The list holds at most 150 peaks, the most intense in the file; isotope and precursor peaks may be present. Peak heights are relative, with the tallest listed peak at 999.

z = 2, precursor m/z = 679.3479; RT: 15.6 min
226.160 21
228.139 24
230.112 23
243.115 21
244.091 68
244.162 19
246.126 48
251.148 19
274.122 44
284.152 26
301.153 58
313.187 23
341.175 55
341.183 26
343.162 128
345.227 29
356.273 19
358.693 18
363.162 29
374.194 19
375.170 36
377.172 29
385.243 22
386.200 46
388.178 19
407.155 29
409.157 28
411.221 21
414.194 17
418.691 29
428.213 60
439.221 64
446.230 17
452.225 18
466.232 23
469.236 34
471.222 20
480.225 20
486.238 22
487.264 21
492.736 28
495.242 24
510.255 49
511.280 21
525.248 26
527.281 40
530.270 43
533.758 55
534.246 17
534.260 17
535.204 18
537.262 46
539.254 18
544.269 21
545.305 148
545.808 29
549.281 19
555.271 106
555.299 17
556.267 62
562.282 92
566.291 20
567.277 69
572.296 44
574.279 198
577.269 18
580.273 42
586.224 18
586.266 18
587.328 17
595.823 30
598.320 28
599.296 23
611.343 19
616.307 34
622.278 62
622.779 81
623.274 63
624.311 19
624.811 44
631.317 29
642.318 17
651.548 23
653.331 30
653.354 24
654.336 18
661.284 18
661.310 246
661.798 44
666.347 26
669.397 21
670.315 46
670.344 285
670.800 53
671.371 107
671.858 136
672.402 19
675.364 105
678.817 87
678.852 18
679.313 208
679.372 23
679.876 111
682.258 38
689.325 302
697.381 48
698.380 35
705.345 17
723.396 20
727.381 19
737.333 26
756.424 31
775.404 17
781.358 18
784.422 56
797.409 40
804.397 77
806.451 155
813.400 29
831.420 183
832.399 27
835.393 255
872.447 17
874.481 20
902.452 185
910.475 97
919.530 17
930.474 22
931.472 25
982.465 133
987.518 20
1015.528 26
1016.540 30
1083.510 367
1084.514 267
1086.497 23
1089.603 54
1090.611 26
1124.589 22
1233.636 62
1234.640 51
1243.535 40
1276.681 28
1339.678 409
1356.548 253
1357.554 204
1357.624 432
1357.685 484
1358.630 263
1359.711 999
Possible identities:
1) QDVLAGLSPDKQS, probability 0.99
Error: -5.3 ppm | Bonds covered: 7 of 12 | From protein: Uncharacterized protein (Amuc_0536, B2UP04) | Precursor neutral mass: 1356.681 Da | Order not shown by the fragments: Q1-D2, G6-L7, P9-K11, Q12-S13
Peak labels: y5 = 574.279, y6 = 661.310, y8 = 831.420, y9 = 902.452, y10 = 1015.528, b2 = 244.091, b3 = 343.162, b5 = 527.281, b7 = 697.381, b8 = 784.422, b11 = 1124.589, y5-H2O = 556.267, y8-H2O = 813.400, y11-NH3 2+ = 549.281, b4-NH3 = 439.221, b5-NH3 = 510.255, b6-H2O = 566.291, b6-NH3 = 567.277, a8 = 756.424, prec-H2O 2+ = 670.344, prec = 1357.685, int. SPDK = 428.213, int. PDKQ = 469.236, b7 13C = 698.380, y10 13C = 1016.540
Likely interfering peptide: IC(cam)TFC(cam)LTNEAK [z=2] - b2 = 274.122, b3 = 375.170, y5 = 562.282, y6 = 675.364, y7 = 835.393, y8 = 982.465, y9 = 1083.510, y10 = 1243.535

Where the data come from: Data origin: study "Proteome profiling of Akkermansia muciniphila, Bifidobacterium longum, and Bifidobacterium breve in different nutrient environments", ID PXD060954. organism=Akkermansia muciniphila ATCC BAA-835. Sample details: strain: ATCC BAA-835; treatment: monoculture; medium: BHI base medium; material: cell pellet; time: 24 h. Proteins were cut into peptides with trypsin. For these measurements the instrument was timsTOF Pro.